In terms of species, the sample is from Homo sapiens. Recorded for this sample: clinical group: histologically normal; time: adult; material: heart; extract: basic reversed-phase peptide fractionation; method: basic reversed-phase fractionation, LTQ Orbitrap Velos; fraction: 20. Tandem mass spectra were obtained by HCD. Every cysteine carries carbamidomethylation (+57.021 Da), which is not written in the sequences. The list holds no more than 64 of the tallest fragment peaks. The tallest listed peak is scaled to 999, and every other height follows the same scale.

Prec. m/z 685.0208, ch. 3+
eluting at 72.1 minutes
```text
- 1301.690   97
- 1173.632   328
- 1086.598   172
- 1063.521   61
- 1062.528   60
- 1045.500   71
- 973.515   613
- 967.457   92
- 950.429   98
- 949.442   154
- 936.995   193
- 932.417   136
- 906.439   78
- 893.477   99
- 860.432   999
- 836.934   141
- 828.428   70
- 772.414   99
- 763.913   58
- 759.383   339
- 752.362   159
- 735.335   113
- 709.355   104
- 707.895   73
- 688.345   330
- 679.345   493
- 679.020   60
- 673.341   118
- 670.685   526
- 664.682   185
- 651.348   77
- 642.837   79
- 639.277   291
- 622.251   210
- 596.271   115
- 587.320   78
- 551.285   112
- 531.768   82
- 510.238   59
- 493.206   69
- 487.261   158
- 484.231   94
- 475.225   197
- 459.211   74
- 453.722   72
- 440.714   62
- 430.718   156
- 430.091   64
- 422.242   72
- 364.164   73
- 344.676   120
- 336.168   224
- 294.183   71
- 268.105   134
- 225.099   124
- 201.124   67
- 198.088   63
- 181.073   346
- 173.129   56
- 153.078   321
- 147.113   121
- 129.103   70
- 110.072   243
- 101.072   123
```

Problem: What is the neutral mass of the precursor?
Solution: The value is 2052.041 Da, the product of (m/z − 1.00728) and 3.

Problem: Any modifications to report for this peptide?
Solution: Yes, it carries carbamylation on the N-terminus.

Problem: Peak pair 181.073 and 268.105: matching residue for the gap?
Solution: The step is 87.032; serine (S) has residue mass 87.032 and matches it.

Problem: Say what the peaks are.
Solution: 147.113 y1+ +K, 294.183 y2+ +F, 422.242 y3+ +Q, 551.285 y4+ +E, 688.345 y5+ +H, 344.676 y5++, 759.383 y6+ +A, 860.432 y7+ +T, 430.718 y7++, 973.515 y8+ +I, 487.261 y8++, 1086.598 y9+ +L, 1173.632 y10+ +S, 587.320 y10++, 1301.690 y11+ +Q, 651.348 y11++, 707.895 y12++ +I, 772.414 y13++ +E, 836.934 y14++ +E, 893.477 y15++ +I, 936.995 y16++ +S, 181.073 b1+ +[+43.0058]-H, 268.105 b2+ +S, 510.238 b4+ +IE, 639.277 b5+ +E, 752.362 b6+ +I, 440.714 b7++ +Q, 967.457 b8+ +S, 484.231 b8++, 129.103 y1-H2O+, 642.837 y11-NH3++, 828.428 y14-NH3++, 949.442 b8-H2O+, 950.429 b8-NH3+, 475.225 b8-H2O++, 1062.528 b9-H2O+, 531.768 b9-H2O++, 153.078 a1+, 679.020 precursor-H2O+++, 679.345 precursor-NH3+++, 173.129 int SI-CO, 201.124 int SI, 459.211 int SIEE, 101.072 Imm-Q, 110.072 Imm-H

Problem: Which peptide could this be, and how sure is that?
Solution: [+43.0058]-HSIEEIQSLITAHEQFK
Match probability: 99%

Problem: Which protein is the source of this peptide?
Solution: Alpha-actinin-2 (ACTN2, P35609), residues 546 to 562.